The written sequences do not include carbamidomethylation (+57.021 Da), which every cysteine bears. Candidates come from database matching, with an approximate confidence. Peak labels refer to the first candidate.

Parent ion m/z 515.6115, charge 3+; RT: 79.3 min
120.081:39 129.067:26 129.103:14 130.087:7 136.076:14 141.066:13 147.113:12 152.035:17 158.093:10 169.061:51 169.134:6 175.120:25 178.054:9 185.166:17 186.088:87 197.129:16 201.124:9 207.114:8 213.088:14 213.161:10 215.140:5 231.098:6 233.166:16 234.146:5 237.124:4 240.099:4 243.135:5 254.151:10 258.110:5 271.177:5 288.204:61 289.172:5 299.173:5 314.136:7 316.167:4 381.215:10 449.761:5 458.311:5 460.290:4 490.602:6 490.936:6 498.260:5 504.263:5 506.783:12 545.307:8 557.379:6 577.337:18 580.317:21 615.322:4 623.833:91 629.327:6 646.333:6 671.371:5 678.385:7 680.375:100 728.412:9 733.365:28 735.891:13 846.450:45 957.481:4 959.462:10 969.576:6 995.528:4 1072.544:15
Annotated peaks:
175.120,y1 +R
288.204,y2 +L
629.327,y5 +DPE
449.761,y7++ +LR
506.783,y8++ +N
580.317,y9++ +F
623.833,y10++ +S
680.375,y11++ +L
186.088,b2 +GQ
299.173,b3 +L
995.528,y8-NH3
615.322,y10-NH3++
671.371,y11-H2O++
735.891,y12-NH3++
169.061,b2-NH3
158.093,a2
271.177,a3
201.124,int LS
213.088,int DP
215.140,int EL-CO
243.135,int EL
120.081,imm. F
Possible peptides:
1. GQLSFNLRDPELR (confident, 99%)
Modifications: none; Formula: C67H109N21O21; Theoretical neutral mass: 1543.8107 Da; Intensity explained: 57%; Protein match: Neural cell adhesion molecule L1 (L1CAM, P32004); Taxon: Homo sapiens; Neutral mass: 1543.813 Da

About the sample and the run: The origin of the sample is Homo sapiens. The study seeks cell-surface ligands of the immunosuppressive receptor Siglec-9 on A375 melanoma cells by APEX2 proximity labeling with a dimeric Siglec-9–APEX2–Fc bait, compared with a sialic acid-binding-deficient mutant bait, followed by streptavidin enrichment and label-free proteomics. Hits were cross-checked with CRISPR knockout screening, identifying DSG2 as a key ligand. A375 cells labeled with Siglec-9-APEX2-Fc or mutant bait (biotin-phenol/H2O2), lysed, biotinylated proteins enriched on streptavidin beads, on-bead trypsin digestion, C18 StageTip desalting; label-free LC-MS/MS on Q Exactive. The sample was digested using trypsin. The instrument in this experiment was Q Exactive; ions were fragmented by HCD.